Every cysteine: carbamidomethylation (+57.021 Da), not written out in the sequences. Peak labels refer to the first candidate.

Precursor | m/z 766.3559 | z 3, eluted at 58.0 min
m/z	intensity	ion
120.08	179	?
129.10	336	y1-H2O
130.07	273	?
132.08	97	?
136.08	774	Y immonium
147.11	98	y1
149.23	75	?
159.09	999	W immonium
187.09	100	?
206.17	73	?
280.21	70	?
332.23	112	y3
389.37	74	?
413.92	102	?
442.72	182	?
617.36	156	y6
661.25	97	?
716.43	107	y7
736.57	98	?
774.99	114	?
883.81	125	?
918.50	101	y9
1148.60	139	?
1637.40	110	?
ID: YGNEGDAWAWASASDVGLDGKK (toss-up, 60%)
Neutral mass: 2296.046 Da

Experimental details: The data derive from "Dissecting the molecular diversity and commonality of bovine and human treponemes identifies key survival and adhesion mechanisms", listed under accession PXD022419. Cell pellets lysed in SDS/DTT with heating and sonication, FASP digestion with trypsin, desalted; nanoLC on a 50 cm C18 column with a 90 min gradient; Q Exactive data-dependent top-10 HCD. The sample: material: cell pellet. The digestion used trypsin. MS used: Q Exactive.